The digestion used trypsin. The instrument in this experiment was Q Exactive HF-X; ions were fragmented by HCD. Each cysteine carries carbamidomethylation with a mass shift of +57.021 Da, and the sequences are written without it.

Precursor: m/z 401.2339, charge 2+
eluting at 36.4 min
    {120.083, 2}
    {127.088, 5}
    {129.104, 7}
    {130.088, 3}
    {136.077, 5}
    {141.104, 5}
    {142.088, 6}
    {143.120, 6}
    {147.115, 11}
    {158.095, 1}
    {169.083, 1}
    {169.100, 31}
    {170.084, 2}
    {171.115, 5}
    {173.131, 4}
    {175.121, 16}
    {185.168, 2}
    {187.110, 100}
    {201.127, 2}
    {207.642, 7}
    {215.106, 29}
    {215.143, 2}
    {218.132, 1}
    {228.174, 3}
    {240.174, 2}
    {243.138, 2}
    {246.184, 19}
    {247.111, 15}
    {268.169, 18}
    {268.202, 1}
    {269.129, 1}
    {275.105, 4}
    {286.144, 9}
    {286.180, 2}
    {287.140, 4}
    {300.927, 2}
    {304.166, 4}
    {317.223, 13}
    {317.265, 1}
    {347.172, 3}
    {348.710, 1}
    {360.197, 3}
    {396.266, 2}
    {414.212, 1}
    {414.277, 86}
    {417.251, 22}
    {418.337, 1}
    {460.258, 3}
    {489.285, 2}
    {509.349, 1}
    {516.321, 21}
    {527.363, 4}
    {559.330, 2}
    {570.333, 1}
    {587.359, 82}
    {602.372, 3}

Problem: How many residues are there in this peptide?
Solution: 7 residues.

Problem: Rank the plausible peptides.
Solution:
1. DVAVLER [almost certain]

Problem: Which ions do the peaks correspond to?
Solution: a2 (187.110) | y5 (587.359) | b2 (215.106) | y3 (417.251) | y4 (516.321) | y1 (175.121) | b3 (286.144) | int(VA-CO) (143.120) | int(VA) (171.115) | y2 (304.166) | y2-NH3 (287.140) | int(LE-CO) (215.143) | int(LE) (243.138) | y1-NH3 (158.095) | y5-NH3 (570.333)

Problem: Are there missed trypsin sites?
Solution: No missed cleavages.

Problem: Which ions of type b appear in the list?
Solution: b2 and b3.

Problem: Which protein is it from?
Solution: NAD(P)-dependent oxidoreductase (MX635_01610, A0AAW8R6Z9, Carnobacterium divergens), residues 41 to 47 (other genes whose proteins hold it: 1).